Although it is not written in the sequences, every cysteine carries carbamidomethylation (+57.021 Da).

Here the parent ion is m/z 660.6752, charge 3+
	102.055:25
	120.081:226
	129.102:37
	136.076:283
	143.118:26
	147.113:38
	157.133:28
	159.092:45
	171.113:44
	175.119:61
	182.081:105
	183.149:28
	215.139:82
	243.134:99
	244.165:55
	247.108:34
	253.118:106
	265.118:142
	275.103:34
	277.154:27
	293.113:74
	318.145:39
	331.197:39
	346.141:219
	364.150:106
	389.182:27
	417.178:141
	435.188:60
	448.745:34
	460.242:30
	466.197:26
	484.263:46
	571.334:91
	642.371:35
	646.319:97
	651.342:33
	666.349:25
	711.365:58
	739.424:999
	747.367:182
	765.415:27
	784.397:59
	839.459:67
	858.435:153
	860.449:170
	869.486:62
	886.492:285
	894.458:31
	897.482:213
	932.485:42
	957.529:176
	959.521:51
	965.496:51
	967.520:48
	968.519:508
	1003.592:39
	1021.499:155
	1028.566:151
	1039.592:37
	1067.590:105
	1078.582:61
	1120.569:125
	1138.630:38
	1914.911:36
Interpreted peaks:
y1 147.113
y2 244.165
y3 331.197
y4 460.242
y5 646.319
y6 747.367
y7 860.449
y8 959.521
b6 711.365
b7 858.435
b8 1021.499
b9 1120.569
y1-H2O 129.102
int(TWE) 417.178
E immonium 102.055
F immonium 120.081
Y immonium 136.076
W immonium 159.092
First choice: [+26.0157]-KAQVEEFYVITWESPK
Estimated confidence: 40%
Precursor neutral mass: 1979.004 Da

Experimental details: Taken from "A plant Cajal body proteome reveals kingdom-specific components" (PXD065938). The sample was taken from Nicotiana benthamiana. The sample: material: leaf nuclear fractions and isolated Cajal bodies; extract: fluorescence-activated sorted nuclei and particles, crosslink reversed; method: label-free, Orbitrap Exploris 480, top20 HCD; pooled peak list. Proteins were proteolysed with trypsin. Processing: isotope clusters collapsed and converted to charge 1; other peaks left as measured.